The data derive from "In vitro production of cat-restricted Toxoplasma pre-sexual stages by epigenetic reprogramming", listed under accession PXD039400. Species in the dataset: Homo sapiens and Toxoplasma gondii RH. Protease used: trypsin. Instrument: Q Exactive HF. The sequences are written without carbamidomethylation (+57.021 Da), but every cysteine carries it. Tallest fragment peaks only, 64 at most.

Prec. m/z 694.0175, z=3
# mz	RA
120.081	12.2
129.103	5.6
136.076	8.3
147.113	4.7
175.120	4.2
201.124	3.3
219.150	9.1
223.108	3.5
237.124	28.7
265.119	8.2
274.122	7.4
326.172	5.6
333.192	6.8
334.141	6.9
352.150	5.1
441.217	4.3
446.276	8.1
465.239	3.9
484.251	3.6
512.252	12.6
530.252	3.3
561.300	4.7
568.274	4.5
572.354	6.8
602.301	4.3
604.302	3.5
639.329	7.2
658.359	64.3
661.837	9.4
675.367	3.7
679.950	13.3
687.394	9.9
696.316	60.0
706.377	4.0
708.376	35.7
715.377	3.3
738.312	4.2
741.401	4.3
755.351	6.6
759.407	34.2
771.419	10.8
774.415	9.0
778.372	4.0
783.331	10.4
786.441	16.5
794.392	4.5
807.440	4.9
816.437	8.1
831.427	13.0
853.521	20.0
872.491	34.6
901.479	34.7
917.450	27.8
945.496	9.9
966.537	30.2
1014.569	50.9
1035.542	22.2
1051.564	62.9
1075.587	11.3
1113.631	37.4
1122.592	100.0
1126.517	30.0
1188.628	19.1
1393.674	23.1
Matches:
* VFGDESTGVHPFVPVAYMK (confidence 90%)
PTMs: none
Calculated mass: 2079.0135 Da
Mass error: +8.2 ppm
Cleavages seen: 10 of 18
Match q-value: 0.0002
Order not shown by the fragments: V1-F2, G3-D4, E5-V9, P14-V15, Y17-M18
Fragment matches:
  120.081 imm F
  129.103 y1-H2O
  136.076 imm Y
  147.113 y1
  219.150 a2
  441.217 y3
  512.252 y4
  708.376 y6
  807.440 y7
  831.427 y15++
  917.450 y17++
  1051.564 y9
  1126.517 b11
  1188.628 y10
Probable second peptide in the scan: TYSYLTPDLWK (2+, m/z 693.85): b2 265.119, y2 333.192, b3 352.150, y3 446.276, y4 561.300, y5 658.359, y6 759.407, y7 872.491, y9 1122.592